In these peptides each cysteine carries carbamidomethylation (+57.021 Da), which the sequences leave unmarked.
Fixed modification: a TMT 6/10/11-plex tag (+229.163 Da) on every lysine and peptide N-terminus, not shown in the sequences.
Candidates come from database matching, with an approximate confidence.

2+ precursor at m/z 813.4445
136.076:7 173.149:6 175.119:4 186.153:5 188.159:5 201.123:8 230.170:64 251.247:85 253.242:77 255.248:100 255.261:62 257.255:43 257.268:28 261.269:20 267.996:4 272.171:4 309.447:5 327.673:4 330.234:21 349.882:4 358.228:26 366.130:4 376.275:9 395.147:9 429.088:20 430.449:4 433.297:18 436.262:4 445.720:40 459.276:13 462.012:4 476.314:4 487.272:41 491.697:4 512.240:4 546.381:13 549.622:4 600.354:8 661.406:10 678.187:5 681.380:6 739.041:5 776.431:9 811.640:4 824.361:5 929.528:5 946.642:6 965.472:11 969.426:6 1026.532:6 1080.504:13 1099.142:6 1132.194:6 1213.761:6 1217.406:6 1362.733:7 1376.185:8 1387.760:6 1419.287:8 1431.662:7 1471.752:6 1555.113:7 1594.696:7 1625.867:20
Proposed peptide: QEISYDDLGK
P(correct): 99%
PTMs: only the fixed ones
Elemental formula: C66[13C]8H118N14[15N]2O24
Monoisotopic mass: 1624.8714 Da
Explained intensity: 30%
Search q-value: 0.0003
Protein: Cholesterol 24-hydroxylase (A0A3Q2CWE7)
Position in protein: 354-363
Species: Cyprinodon variegatus
Neutral mass: 1624.874 Da
Order not fixed by the main ion series: S4-Y5
Fragment assignments: y1 = 376.275; y2 = 433.297; y3 = 546.381; y4 = 661.406; y5 = 776.431; y7 = 1026.532; b1 = 358.228; b2 = 487.272; b3 = 600.354; b6 = 965.472; b7 = 1080.504; a1 = 330.234; a2 = 459.276; p = 1625.867; int SYD = 366.130; imm. Y = 136.076; whole tag = 230.170

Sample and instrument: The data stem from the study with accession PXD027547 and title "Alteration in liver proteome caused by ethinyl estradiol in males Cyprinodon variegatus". Sample source (organism): Cyprinodon variegatus. The sample: run type: fraction series; material: liver; sex: male; TMT mix: 5 ethinyl estradiol 100 ng/L pools and 5 solvent control (DMSO) pools; time: 7 days exposure. Digestion enzyme: trypsin. For these measurements the instrument was LTQ Orbitrap Elite.